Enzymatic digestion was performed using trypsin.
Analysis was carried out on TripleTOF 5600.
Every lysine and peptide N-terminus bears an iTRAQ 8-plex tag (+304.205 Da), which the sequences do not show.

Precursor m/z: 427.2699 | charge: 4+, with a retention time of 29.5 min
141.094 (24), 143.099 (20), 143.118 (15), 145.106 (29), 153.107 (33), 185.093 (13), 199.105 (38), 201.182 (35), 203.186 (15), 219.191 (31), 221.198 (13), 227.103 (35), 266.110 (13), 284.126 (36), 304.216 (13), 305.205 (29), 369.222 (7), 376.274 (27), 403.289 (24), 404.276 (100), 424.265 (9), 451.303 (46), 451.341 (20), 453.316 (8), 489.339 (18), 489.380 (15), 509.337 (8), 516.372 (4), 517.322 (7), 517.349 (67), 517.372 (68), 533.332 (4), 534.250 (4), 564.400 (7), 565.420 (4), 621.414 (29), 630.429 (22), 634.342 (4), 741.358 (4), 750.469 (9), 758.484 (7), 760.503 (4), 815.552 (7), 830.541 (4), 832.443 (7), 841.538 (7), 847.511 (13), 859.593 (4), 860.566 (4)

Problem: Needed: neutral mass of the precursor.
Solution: The expression (m/z − 1.00728) × 4 evaluates to 1705.050 Da.

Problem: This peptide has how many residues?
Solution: 10 residues.

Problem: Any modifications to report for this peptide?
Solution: Negative.

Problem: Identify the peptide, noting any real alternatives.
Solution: VLIQTPEGLK - confident

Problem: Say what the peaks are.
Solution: [(266.110, "internal-PEG-18"), (284.126, "internal-PEG"), (305.205, "cleaved tag"), (376.274, "a1"), (404.276, "b1"), (424.265, "y5^2"), (451.303, "y1"), (489.380, "a2"), (517.372, "b2"), (564.400, "y2"), (621.414, "y3"), (630.429, "b3"), (750.469, "y4"), (758.484, "b4"), (841.538, "b5-18"), (847.511, "y5")]

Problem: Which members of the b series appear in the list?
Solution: b1, b2, b3 and b4.